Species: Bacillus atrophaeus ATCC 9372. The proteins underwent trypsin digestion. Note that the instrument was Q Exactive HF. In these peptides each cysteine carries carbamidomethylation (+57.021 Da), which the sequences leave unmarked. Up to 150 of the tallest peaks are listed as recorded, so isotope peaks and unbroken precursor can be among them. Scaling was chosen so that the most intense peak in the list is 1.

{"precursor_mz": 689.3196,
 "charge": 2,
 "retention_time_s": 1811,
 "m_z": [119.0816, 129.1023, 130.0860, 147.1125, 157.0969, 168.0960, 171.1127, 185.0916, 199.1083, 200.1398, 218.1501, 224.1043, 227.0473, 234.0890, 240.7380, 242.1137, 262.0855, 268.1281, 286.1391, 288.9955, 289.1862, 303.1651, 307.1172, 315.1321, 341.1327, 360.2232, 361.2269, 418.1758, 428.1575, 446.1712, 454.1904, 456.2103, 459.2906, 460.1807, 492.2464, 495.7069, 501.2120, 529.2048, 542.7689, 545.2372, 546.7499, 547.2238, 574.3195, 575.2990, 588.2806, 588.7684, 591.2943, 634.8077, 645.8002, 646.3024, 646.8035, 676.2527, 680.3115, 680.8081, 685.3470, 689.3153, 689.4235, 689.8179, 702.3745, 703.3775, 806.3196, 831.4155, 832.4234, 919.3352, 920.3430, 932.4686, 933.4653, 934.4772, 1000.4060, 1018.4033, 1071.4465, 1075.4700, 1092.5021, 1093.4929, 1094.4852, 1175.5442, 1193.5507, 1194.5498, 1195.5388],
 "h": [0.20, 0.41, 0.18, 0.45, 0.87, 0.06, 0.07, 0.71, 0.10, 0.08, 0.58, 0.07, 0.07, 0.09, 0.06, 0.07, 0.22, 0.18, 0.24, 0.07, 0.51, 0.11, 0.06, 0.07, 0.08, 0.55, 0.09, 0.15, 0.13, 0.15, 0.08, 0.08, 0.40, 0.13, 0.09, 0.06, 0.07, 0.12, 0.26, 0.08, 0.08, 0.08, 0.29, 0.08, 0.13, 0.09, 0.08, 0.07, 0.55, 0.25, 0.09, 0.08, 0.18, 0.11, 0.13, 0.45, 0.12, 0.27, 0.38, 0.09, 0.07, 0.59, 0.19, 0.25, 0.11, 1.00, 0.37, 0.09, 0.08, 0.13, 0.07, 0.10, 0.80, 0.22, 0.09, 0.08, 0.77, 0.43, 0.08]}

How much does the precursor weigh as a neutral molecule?
By the relation M = (m/z − 1.00728) × 2, M is 1376.625 Da.

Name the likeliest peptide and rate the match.
  SPTCTEQDVAAAK (99%)

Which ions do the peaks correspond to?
[(147.1125, "y1"), (218.1501, "y2"), (289.1862, "y3"), (360.2232, "y4"), (459.2906, "y5"), (574.3195, "y6"), (702.3745, "y7"), (831.4155, "y8"), (932.4686, "y9"), (1092.5021, "y10"), (546.7499, "y10^2"), (1193.5507, "y11"), (645.8002, "y12^2"), (185.0916, "b2"), (286.1391, "b3"), (446.1712, "b4"), (547.2238, "b5"), (676.2527, "b6"), (919.3352, "b8"), (1018.4033, "b9"), (129.1023, "y1-H2O"), (130.0860, "y1-NH3"), (200.1398, "y2-H2O"), (685.3470, "y7-NH3"), (1075.4700, "y10-NH3"), (1175.5442, "y11-H2O"), (588.2806, "y11-H2O^2"), (588.7684, "y11-NH3^2"), (268.1281, "b3-H2O"), (428.1575, "b4-H2O"), (529.2048, "b5-H2O"), (1000.4060, "b9-H2O"), (1071.4465, "b10-H2O"), (157.0969, "a2"), (418.1758, "a4"), (680.3115, "p-H2O^2"), (689.3153, "p^2"), (171.1127, "int VA"), (199.1083, "int PT"), (234.0890, "int TC-CO"), (262.0855, "int TC"), (361.2269, "y4+i"), (646.3024, "y12^2+i"), (646.8035, "y12^2+2i"), (680.8081, "p-H2O^2+i"), (689.8179, "p^2+i"), (703.3775, "y7+i"), (832.4234, "y8+i"), (920.3430, "b8+i"), (933.4653, "y9+i"), (1194.5498, "y11+i")]

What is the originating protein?
Probable manganese-dependent inorganic pyrophosphatase (ppaC, A0ABM5M2X3), residues 155 to 167.

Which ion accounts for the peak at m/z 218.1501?
The ion y2 gives the peak at m/z 218.1501; it corresponds to the last 2 residues (AK), charge 1+.